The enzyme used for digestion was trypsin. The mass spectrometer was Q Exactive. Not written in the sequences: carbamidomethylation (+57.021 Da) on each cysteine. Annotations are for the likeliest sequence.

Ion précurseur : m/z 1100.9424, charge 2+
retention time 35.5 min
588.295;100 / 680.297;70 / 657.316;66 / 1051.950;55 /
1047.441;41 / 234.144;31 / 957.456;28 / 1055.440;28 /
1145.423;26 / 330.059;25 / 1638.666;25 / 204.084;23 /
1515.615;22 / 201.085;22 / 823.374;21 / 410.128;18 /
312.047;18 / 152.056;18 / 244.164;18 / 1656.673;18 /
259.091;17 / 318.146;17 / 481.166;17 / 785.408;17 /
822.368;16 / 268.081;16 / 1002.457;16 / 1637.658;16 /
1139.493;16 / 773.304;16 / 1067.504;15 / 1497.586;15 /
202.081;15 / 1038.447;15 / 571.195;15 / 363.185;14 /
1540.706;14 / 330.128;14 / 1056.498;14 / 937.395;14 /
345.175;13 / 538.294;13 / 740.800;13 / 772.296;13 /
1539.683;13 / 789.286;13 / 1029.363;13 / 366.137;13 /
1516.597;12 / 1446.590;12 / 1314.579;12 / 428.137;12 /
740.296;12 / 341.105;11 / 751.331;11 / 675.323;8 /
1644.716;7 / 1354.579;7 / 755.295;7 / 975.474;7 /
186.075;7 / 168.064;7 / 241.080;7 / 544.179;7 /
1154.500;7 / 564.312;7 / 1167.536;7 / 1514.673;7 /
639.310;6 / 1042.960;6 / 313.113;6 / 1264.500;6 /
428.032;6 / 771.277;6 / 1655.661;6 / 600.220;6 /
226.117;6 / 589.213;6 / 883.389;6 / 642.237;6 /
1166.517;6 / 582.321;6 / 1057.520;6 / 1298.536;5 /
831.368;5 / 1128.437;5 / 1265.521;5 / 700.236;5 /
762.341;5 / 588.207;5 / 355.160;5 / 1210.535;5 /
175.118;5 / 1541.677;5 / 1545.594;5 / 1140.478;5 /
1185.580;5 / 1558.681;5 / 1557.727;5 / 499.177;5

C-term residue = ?
K = lysine.

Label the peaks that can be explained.
mz,ion
234.144,y2
363.185,y3
588.295,y5
755.295,y6
883.389,y7
1055.440,y9
1154.500,y10
201.085,b2
330.128,b3
789.286,b8
1446.590,b14
345.175,y3-H2O
657.316,y6-H3PO4
785.408,y7-H3PO4
957.456,y9-H3PO4
1644.716,y16-H3PO4
642.237,b7-H2O
771.277,b8-H2O
1029.363,b10-H2O
1128.437,b11-H2O
1051.950,precursor-H3PO4(2+)
202.081,internal GGS
355.160,internal PQE

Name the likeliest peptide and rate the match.
AEEEGGSEEEVGDKS[+79.9663]PQESK
Reliability: 0.99